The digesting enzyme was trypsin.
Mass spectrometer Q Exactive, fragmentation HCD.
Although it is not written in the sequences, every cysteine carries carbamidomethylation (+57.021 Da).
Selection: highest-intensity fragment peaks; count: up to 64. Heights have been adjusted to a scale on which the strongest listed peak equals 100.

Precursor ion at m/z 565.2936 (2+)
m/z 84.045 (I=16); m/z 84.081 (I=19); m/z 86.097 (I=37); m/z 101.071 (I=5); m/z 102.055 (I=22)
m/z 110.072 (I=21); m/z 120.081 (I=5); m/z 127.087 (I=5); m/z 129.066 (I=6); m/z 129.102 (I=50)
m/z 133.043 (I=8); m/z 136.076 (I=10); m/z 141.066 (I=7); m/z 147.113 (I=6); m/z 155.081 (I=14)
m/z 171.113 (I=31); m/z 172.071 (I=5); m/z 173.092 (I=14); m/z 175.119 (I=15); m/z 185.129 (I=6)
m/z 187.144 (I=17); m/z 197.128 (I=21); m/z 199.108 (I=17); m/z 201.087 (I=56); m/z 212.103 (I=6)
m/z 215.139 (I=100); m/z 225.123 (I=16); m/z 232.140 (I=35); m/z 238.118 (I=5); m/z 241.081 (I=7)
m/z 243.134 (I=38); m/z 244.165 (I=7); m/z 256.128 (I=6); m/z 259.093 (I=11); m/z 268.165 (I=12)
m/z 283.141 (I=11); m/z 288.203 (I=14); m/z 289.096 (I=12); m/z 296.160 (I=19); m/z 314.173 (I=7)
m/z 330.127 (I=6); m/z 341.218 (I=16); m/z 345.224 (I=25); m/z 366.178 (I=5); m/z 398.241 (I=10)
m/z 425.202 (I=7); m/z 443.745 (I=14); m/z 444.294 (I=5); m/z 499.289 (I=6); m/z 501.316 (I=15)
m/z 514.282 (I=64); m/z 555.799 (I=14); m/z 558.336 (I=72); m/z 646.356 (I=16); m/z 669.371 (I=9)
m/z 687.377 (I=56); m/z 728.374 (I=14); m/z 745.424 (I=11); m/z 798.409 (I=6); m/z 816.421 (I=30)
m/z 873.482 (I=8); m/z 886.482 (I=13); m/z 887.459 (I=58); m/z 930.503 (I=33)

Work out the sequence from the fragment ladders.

Since the precursor at m/z 565.2936 has charge 2+, its neutral mass is 1128.573 Da.

y series, C-terminal end first, starting from the mass of water plus a proton (19.018):
y1 175.119: +156.101 = R
y2 232.140: +57.021 = G
y3 345.224: +113.084 = L/I
y4 444.294: +99.070 = V
y5 501.316: +57.022 = G
y6 558.336: +57.020 = G
y7 687.377: +129.041 = E
y8 816.421: +129.044 = E
y9 887.459: +71.038 = A
Delta mass, final y ion to intact peptide (MH+): 242.12 = a gap (could be E + L/I, or K + N, or N + Q, in either order)

Take a proton (1.007) as the start and read the b series from the N-terminus:
b2 243.134: +242.127 = a gap (could be E + L/I, or K + N, in either order)
b3 314.173: +71.039 = A

These singly charged ions give only part of the sequence: <242.127>AEEGGVLGR. Read L as L or I.

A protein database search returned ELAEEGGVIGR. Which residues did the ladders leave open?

242.127: EL, 242.127 by calculation
Peptide mass: 1128.578 Da (calculated).

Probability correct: 0.99
Labelled peaks:
| m/z | ion |
|---|---|
| 215.139 | a2 |
| 558.336 | y6 |
| 887.459 | y9 |
| 201.087 | internal AE |
| 687.377 | y7 |
| 243.134 | b2 |
| 86.097 | L/I immonium |
| 232.140 | y2 |
| 171.113 | internal IG |
| 816.421 | y8 |
| 345.224 | y3 |
| 102.055 | a1 |
| 296.160 | b3-H2O |
| 84.045 | E-H2O immonium |
| 225.123 | b2-H2O |
| 175.119 | y1 |
| 501.316 | y5 |
| 173.092 | internal AE-CO |
| 259.093 | internal EE |
| 669.371 | y7-H2O |
| 314.173 | b3 |
| 425.202 | b4-H2O |
| 241.081 | internal EE-H2O |
| 330.127 | internal AEE |
| 798.409 | y8-H2O |
| 185.129 | internal LA |
| 444.294 | y4 |